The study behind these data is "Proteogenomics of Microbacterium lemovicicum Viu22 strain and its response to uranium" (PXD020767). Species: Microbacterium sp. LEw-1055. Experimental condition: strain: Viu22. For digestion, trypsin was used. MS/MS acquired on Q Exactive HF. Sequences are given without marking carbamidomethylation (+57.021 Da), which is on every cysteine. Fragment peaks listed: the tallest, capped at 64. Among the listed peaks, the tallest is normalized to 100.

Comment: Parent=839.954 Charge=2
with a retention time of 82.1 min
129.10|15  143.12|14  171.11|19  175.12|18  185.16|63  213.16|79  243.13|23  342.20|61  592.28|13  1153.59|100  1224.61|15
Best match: VIEIAPAPNLDEELR, 90%
Modifications: none | Formula: C74H123N19O25 | Calculated monoisotopic mass: 1677.8938 Da | Bond coverage: 5 of 14 | Neutral mass: 1677.893 Da | Order not fixed by the main ion series: V1-I2, P6-L14
Fragment annotation: y1 = 175.12 | a2 = 185.16 | b2 = 213.16 | internal-IE = 243.13 | b3 = 342.20 | y10 = 1153.59 | y11 = 1224.61